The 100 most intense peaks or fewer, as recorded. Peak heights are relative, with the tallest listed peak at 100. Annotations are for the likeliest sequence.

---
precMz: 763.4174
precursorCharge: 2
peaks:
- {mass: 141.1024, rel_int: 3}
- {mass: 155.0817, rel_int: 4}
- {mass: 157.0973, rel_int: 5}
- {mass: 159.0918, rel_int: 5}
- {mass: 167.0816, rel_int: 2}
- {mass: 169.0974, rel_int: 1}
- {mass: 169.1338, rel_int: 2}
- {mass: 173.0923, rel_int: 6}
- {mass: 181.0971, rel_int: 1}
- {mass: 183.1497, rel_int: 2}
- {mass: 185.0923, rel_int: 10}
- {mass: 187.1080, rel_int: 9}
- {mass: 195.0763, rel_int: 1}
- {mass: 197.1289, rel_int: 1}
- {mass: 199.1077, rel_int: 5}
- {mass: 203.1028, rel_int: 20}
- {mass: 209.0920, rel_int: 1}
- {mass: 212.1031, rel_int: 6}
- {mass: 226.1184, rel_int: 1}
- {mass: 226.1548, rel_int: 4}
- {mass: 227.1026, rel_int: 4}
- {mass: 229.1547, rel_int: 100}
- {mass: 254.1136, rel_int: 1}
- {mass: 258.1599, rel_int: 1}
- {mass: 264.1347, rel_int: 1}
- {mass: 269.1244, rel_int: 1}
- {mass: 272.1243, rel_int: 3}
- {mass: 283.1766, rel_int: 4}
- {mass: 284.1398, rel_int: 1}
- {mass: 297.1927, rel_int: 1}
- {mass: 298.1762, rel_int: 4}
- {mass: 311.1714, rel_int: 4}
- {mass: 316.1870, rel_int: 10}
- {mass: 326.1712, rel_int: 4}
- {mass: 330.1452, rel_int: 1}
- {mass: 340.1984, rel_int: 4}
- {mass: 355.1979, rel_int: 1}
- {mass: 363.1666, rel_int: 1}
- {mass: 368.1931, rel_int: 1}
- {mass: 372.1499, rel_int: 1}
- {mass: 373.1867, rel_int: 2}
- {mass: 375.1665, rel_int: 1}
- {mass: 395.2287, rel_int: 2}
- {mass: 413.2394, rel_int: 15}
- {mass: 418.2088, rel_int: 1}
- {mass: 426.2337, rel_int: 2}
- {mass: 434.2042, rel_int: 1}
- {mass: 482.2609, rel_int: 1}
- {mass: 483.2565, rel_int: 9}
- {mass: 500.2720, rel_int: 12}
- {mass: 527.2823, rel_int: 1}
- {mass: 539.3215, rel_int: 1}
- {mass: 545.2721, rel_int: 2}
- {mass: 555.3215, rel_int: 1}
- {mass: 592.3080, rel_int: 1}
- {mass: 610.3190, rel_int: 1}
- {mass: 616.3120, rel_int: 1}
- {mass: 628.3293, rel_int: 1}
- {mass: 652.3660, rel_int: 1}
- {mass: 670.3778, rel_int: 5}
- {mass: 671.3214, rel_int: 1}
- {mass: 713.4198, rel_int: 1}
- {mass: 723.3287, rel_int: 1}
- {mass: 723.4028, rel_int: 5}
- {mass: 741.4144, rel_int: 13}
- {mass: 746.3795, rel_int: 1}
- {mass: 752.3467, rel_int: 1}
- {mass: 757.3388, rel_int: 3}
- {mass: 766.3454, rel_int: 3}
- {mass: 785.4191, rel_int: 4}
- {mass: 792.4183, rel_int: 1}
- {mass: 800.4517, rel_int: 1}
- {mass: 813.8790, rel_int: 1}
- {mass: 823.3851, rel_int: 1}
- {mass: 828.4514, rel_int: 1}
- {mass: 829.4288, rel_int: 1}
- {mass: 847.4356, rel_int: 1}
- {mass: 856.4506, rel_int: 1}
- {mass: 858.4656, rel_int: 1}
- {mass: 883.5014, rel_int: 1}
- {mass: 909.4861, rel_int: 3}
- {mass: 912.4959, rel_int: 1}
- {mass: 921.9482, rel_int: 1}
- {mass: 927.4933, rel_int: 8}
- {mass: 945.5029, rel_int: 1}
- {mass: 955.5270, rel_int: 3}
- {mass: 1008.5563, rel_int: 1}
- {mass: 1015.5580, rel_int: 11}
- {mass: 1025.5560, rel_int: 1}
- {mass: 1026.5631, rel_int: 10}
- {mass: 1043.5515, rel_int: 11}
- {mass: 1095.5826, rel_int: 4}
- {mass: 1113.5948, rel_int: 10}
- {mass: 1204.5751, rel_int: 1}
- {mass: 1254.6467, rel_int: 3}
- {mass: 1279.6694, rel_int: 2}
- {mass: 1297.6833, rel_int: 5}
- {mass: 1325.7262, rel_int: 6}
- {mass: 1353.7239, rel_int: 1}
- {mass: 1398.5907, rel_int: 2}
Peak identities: {"229.1547": "y2", "316.1870": "y3", "413.2394": "y4", "500.2720": "y5", "785.4191": "y7", "169.0974": "b2", "297.1927": "b3", "426.2337": "b4", "527.2823": "b5", "628.3293": "b6", "741.4144": "b7", "927.4933": "b8", "1026.5631": "b9", "1113.5948": "b10", "1297.6833": "b12", "298.1762": "y3-H2O", "395.2287": "y4-H2O", "482.2609": "y5-H2O", "610.3190": "b6-H2O", "723.4028": "b7-H2O", "909.4861": "b8-H2O", "1008.5563": "b9-H2O", "1095.5826": "b10-H2O", "1279.6694": "b12-H2O", "141.1024": "a2", "713.4198": "a7", "157.0973": "int SP-CO", "167.0816": "int SP-H2O", "185.0923": "int SP", "187.1080": "int VS", "203.1028": "int TT", "226.1548": "int PK", "254.1136": "int SPS-H2O", "272.1243": "int SPS", "355.1979": "int PKE", "373.1867": "int WVS", "670.3778": "int PKETTI", "159.0918": "imm. W"}
Peptide: APKETTIWVSPSPI - high
Modifications: none; Elemental formula: C71H112N16O21; Calculated mass: 1524.8188 Da; Share of listed intensity explained: 68%; Protein match: Vascular cell adhesion protein 1 (Vcam1, P29533)

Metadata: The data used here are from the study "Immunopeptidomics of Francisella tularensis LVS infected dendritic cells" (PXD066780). No digest: the peptides were measured without adding a protease. Spectra from Q Exactive.